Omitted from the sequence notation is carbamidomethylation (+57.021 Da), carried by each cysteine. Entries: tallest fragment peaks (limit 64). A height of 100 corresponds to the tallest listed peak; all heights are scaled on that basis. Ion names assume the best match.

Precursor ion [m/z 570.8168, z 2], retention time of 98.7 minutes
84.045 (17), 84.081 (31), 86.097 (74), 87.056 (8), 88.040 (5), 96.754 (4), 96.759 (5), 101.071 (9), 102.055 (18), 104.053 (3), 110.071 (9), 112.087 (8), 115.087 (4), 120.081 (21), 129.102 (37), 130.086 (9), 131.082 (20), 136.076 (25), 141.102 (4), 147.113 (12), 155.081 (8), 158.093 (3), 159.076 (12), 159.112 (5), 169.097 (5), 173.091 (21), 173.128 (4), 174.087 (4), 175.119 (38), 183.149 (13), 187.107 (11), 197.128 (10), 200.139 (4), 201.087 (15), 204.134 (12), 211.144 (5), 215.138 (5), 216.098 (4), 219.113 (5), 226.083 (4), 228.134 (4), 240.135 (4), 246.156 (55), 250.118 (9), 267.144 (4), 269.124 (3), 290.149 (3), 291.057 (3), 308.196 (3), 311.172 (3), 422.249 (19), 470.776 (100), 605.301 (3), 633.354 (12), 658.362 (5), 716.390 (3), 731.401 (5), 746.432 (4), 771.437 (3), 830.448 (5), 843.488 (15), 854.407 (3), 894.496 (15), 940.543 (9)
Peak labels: 147.113 y1 +K, 633.354 y6, 746.432 y7 +I, 843.488 y8 +P, 422.249 y8++, 940.543 y9 +P, 470.776 y9++, 201.087 b2 +AE, 129.102 y1-H2O, 130.086 y1-NH3, 173.091 a2, 308.196 internal PPI, 84.045 immonium E-H2O, 84.081 immonium K-NH3, 86.097 immonium L/I, 87.056 immonium N, 102.055 immonium E
Putative IDs:
- AEPPILASNTK (prob. 99%)
PTMs: none; Precursor mass error: +0.4 ppm; Share of listed intensity explained: 50%; Cleavages seen: 5 of 10; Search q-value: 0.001; Protein match: Protein kinase domain-containing protein (TRIADDRAFT_28410, B3S316); Neutral mass: 1139.619 Da

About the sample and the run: The sample comes from Trichoplax sp. H2. Sample conditions: material: whole animals. The proteins underwent trypsin digestion. Instrument and fragmentation method: Q Exactive, HCD.